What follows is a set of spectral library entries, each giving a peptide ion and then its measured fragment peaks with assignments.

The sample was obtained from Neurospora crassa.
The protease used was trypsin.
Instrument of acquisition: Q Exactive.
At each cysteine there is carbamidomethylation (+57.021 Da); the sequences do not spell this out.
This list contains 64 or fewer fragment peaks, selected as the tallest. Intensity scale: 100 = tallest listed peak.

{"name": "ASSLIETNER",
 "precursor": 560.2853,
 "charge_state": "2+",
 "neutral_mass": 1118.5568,
 "mz_array": [648.2970, 761.3790, 300.1560, 147.1130, 228.0980, 519.2530, 260.1970, 201.1240, 331.2350, 175.1190, 129.1030, 131.1180, 229.1190, 173.1290, 282.1460, 210.0880, 242.1510, 961.4930, 630.2850, 130.0870, 874.4720, 541.3370, 341.1830, 550.2300, 225.1240, 435.2030, 131.0820, 159.0770, 313.1900, 183.1130, 430.3030, 199.1810, 258.1460, 254.1510, 110.0720, 860.4140, 876.4240, 200.1400, 208.0970, 228.1350, 141.0660, 270.1450, 246.1090, 180.1020, 143.1180, 155.1180, 763.3790, 157.1340, 136.0760, 147.0760, 401.1780, 296.1980, 113.0710, 243.1340, 102.0550, 385.2440, 331.1990, 356.1940, 242.1870, 243.1100, 631.2760, 211.1080, 413.2380, 289.0970],
 "intensity_array": [100, 98, 75, 54, 51, 47, 46, 45, 45, 38, 38, 36, 36, 32, 30, 30, 23, 22, 20, 19, 19, 17, 16, 16, 16, 15, 15, 13, 13, 13, 13, 12, 12, 11, 10, 10, 10, 10, 10, 10, 9, 9, 9, 9, 8, 8, 8, 8, 8, 8, 8, 7, 7, 7, 7, 7, 6, 4, 4, 4, 4, 4, 4, 4],
 "annotation": ["y5+", "y6+", "", "", "b3-H2O+", "y4+", "", "", "", "y1+", "", "", "", "", "", "", "", "y8+", "y5-H2O+", "", "y7+", "", "b4-H2O+", "", "", "", "a2+", "b2+", "", "", "", "", "", "", "", "", "", "", "", "", "b2-H2O+", "", "b3+", "", "", "", "", "", "", "", "y3-NH3+", "", "", "", "imm. E", "", "", "", "", "", "y5-NH3+", "", "", ""]}
P(correct): 0.99

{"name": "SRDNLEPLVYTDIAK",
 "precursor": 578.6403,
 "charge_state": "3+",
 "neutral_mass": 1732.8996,
 "mz_array": [715.3370, 543.3630, 756.4760, 473.2110, 586.2960, 183.1500, 558.3020, 687.3430, 287.0990, 710.3730, 102.0560, 211.1440, 136.0760, 809.4420, 129.1030, 230.0780, 642.4330, 430.2790, 380.1460, 547.3140, 175.1200, 147.1130, 279.6540, 331.2030, 218.1500, 1019.5830, 897.4780, 925.4620, 926.5670, 130.0870, 355.1620, 337.1500, 362.1350, 284.1610, 446.2630, 120.0810, 465.2330, 271.1420, 201.1240, 479.2100, 869.5530, 922.5190, 269.0880, 143.1180, 310.2140, 331.2400, 359.1680, 235.1450, 185.1650, 256.1660, 263.1400, 294.1820, 185.0560, 330.1660, 327.2040, 200.1400, 217.0840, 212.0670, 456.1860, 452.1810, 592.2970, 157.1340, 314.1750, 227.1140],
 "intensity_array": [100, 74, 70, 66, 64, 56, 54, 54, 53, 49, 49, 47, 46, 43, 40, 36, 34, 32, 31, 30, 28, 25, 25, 25, 25, 23, 21, 19, 19, 18, 17, 16, 16, 14, 14, 14, 14, 13, 13, 13, 12, 12, 12, 11, 11, 11, 10, 10, 10, 9, 9, 6, 6, 6, 6, 6, 6, 5, 5, 5, 5, 5, 5, 5],
 "annotation": ["b6+", "", "", "b4+", "b5+", "", "a5+", "a6+", "", "y6+", "imm. E", "", "imm. Y", "y7+", "y1-H2O+", "", "", "", "YTD internal", "y5+", "", "y1+", "", "", "y2+", "y9+", "", "", "", "y1-NH3+", "", "", "YTD-H2O internal", "", "y4+", "", "", "", "y2-NH3+", "", "", "y8+", "", "", "PLV internal", "", "b3+", "", "", "", "", "", "", "TDI internal", "", "y2-H2O+", "", "", "b4-NH3+", "", "", "", "", "b2-NH3+"]}
P(correct): 0.99